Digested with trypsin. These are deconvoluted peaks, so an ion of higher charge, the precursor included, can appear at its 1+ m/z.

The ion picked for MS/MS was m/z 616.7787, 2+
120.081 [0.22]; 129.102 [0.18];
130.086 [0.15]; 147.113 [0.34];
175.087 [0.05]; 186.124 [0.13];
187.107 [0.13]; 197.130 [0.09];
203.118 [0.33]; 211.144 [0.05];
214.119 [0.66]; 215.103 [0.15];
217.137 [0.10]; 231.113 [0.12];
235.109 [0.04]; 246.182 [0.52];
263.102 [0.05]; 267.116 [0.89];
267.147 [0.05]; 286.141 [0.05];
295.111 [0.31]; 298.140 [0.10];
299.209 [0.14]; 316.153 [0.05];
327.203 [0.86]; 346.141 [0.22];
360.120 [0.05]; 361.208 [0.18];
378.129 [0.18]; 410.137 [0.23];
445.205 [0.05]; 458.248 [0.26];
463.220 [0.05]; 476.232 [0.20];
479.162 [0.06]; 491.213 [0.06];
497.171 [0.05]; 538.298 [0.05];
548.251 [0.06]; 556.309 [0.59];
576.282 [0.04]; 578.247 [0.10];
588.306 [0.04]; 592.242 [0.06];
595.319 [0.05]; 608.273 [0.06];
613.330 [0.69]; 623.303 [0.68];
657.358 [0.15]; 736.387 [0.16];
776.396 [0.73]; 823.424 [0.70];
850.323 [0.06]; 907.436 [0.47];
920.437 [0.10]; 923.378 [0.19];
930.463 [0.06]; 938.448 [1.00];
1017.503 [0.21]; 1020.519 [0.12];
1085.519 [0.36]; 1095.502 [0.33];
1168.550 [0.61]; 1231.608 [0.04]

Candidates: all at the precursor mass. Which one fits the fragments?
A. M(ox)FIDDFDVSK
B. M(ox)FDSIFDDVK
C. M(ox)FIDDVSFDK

B, i.e. M(ox)FDSIFDDVK. Tally of matched b and y ions: 5 for A, 12 for B and 5 for C.

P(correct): 99%
Peak assignments: 938.448 [y8+]; 267.116 [a2+]; 823.424 [y7+]; 623.303 [y5+]; 246.182 [y2+]; 1085.519 [y9+]; 147.113 [y1+]; 295.111 [b2+]; 410.137 [b3+]; 346.141 [b3-CH4SO+]; 120.081 [imm(F)]; 476.232 [y4+]; 923.378 [b8-CH4SO+]; 361.208 [y3+]; 378.129 [internal-FDD]; 129.102 [y1-H2O+]; 736.387 [y6+]; 130.086 [y1-NH3+]; 215.103 [internal-DV]; 187.107 [internal-DV-CO]; 231.113 [b2-CH4SO+]; 298.140 [internal-DSI-H2O]; 920.437 [y8-H2O+]; 491.213 [internal-IFDD]; 608.273 [prec-NH3++]; 592.242 [b5-H2O+]; 479.162 [b4-H2O+]; 316.153 [internal-DSI]; 463.220 [internal-FDSI]; 497.171 [b4+]; 263.102 [internal-FD]; 235.109 [internal-FD-CO]